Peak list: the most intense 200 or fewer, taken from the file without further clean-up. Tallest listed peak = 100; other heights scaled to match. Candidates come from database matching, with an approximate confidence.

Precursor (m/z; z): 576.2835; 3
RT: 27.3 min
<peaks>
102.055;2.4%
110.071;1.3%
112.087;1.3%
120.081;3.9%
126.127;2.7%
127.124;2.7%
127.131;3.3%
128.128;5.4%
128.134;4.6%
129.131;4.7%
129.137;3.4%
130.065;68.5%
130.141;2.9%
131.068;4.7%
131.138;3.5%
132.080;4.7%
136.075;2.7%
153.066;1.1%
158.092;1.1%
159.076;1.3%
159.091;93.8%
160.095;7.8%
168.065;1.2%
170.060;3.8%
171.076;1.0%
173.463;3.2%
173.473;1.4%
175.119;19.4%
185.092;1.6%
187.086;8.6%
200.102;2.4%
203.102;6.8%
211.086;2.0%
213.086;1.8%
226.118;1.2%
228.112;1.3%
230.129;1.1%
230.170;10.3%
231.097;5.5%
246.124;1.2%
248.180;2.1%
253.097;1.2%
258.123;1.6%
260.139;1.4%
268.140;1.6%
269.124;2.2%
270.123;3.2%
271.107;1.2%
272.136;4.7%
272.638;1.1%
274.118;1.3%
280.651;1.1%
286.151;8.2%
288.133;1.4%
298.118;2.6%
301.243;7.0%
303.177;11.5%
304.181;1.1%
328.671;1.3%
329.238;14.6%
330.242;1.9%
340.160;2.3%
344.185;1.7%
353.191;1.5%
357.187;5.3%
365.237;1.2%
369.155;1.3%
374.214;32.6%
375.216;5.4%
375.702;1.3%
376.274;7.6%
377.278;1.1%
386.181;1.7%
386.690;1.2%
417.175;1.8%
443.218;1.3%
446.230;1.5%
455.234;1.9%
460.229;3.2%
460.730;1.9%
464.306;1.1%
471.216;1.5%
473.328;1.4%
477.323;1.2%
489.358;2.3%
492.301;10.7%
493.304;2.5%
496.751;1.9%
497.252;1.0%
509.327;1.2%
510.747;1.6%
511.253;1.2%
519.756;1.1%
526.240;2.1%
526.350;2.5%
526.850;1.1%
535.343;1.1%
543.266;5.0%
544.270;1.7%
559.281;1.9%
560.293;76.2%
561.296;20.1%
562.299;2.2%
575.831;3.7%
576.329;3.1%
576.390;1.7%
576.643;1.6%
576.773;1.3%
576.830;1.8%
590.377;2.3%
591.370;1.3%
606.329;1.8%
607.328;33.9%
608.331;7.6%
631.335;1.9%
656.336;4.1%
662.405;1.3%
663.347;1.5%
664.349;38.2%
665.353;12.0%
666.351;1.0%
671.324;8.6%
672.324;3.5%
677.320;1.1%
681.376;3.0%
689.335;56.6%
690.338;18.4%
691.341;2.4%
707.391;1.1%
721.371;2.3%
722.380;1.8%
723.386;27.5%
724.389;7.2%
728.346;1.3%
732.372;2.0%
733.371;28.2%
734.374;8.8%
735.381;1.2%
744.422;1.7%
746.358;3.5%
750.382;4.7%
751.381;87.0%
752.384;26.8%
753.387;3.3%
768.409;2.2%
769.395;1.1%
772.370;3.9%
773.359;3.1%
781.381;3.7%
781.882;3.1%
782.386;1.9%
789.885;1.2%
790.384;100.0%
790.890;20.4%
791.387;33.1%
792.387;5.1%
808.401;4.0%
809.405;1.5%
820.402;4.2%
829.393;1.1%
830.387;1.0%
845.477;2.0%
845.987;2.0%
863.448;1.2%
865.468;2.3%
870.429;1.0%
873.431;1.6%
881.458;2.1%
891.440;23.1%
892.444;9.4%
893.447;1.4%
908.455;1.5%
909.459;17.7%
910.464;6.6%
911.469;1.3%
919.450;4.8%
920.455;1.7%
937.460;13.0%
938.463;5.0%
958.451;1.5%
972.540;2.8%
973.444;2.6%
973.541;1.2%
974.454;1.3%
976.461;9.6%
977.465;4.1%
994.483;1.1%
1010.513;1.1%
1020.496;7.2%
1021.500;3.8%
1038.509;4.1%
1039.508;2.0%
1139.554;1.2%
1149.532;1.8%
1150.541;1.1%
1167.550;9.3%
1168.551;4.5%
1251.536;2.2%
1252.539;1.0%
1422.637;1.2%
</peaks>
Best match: [+229.1629]-VYDGSWTEWAQR, 0.99
Monoisotopic mass: 1725.8314 Da; Precursor error: -1.6 ppm; Matched intensity: 76%; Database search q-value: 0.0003; Source protein: Thiosulfate sulfurtransferase-like protein (CTHT_0048050, G0SAW7); Species: Chaetomium thermophilum
Explained peaks: 102.055 -> imm E, 112.087 -> imm R-17, 126.127 -> tag reporter, 127.124 -> tag reporter, 127.131 -> tag reporter, 128.128 -> tag reporter, 128.134 -> tag reporter, 129.131 -> tag reporter, 129.137 -> tag reporter, 130.141 -> tag reporter, 131.138 -> tag reporter, 136.075 -> imm Y, 158.092 -> y1-17, 159.091 -> imm W, 160.095 -> imm W iso1, 175.119 -> y1, 200.102 -> int(AQ), 203.102 -> int(TE-28), 213.086 -> int(TE-18), 230.129 -> int(WA-28), 230.170 -> whole tag, 231.097 -> int(TE), 246.124 -> int(SW-28), 258.123 -> int(WA), 260.139 -> int(WT-28), 270.123 -> int(WT-18), 272.136 -> y4-17^2, 272.638 -> y4-17^2 iso1, 274.118 -> int(SW), 280.651 -> y4^2, 286.151 -> y2-17, 288.133 -> int(WT), 301.243 -> a1, 303.177 -> y2, 304.181 -> y2 iso1, 329.238 -> b1, 330.242 -> b1 iso1, 357.187 -> y3-17, 374.214 -> y3, 375.216 -> y3 iso1, 386.181 -> int(WAQ), 386.690 -> y6-18^2, 417.175 -> int(WTE), 464.306 -> a2, 492.301 -> b2, 493.304 -> b2 iso1, 543.266 -> y4-17, 544.270 -> y4-17 iso1, 560.293 -> y4, 561.296 -> y4 iso1, 562.299 -> y4 iso2, 607.328 -> b3, 608.331 -> b3 iso1, 664.349 -> b4, 665.353 -> b4 iso1, 666.351 -> b4 iso2, 671.324 -> y5-18, 672.324 -> y5-18 iso1, 689.335 -> y5, 690.338 -> y5 iso1, 691.341 -> y5 iso2, 723.386 -> a5, 724.389 -> a5 iso1, 733.371 -> b5-18, 734.374 -> b5-18 iso1, 735.381 -> b5-18 iso2, 751.381 -> b5, 752.384 -> b5 iso1, 753.387 -> b5 iso2, 772.370 -> y6-18, 773.359 -> y6-17, 790.384 -> y6, 791.387 -> y6 iso1, 792.387 -> y6 iso2, 909.459 -> a6, 910.464 -> a6 iso1, 911.469 -> a6 iso2, 919.450 -> b6-18, 920.455 -> b6-18 iso1, 937.460 -> b6, 938.463 -> b6 iso1, 958.451 -> y7-18, 976.461 -> y7, 977.465 -> y7 iso1, 1010.513 -> a7, 1020.496 -> b7-18, 1021.500 -> b7-18 iso1, 1038.509 -> b7, 1039.508 -> b7 iso1, 1139.554 -> a8, 1149.532 -> b8-18, 1150.541 -> b8-18 iso1, 1167.550 -> b8, 1168.551 -> b8 iso1

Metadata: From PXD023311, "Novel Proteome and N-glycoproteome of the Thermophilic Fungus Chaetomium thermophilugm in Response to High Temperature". The sample analysed here came from Thermochaetoides thermophila. Experimental condition: strain: CGMCC 3.17990; material: mycelium; medium: CCM medium; time: 3 days growth; temperature: 30, 50 and 55 °C mixed in one TMT set; fraction: 4. Enzyme used for proteolysis: trypsin. Instrument = Q Exactive Plus; fragmentation = HCD.